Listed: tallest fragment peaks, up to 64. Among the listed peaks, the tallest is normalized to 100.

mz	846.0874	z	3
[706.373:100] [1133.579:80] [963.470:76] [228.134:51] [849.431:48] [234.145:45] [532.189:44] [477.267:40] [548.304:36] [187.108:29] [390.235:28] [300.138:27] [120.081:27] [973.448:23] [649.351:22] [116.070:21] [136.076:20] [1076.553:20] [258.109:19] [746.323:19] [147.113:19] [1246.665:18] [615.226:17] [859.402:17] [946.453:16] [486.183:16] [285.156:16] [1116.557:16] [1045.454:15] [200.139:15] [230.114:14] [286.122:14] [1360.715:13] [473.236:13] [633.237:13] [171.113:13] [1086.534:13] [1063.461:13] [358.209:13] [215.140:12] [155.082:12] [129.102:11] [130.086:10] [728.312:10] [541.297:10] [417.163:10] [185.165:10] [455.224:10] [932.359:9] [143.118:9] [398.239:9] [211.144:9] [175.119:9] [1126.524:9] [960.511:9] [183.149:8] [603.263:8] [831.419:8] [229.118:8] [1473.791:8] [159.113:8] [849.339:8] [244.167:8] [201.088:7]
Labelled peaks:
  706.373 y8
  1133.579 y12
  963.470 y10
  228.134 internal LN
  849.431 y9
  234.145 y2
  532.189 internal PGMMD
  477.267 y5
  548.304 y6
  187.108 b2
  390.235 y4
  300.138 b3-18
  649.351 y7
  1076.553 y11
  258.109 internal NE(me)
  147.113 y1
  1246.665 y13
  946.453 y10-17
  285.156 internal NLG
  1116.557 y12-17
  1045.454 b10-18
  200.139 internal LN-28
  230.114 internal GTA
  286.122 internal MPG
  1360.715 y14
  473.236 y10-18^2
  633.237 internal PGMMDT
  171.113 internal LG
  1063.461 b10
  215.140 internal TI
  155.082 internal PG
  129.102 y1-18
  130.086 y1-17
  417.163 internal MPGM
  932.359 b9-18
  143.118 internal LG-28
  398.239 internal LNLG
  603.263 b6
  831.419 y9-18
  1473.791 y15
  159.113 a2
  849.339 b8
  201.088 internal E(me)G
Potential peptides: {"VSMPGMMDTILNLGLNE(me)GTASGVSK": "very likely, 90%"}
Molecular formula: C106H182N28O37S3; Monoisotopic mass: 2535.2383 Da; Mass error: +0.8 ppm; Matched intensity: 78%; Bond coverage: 17 of 24; From protein: Pyruvate, phosphate dikinase (GQ588_03370, A0A857DGC1); Protein positions: 99-123; Organism: Dehalobacter restrictus; Measured neutral mass: 2535.240 Da

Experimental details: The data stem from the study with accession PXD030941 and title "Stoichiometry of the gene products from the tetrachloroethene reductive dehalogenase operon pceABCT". The origin of the sample is Dehalobacter restrictus. The digest was prepared with trypsin. MS instrument: Orbitrap Exploris 480 | fragmentation: HCD.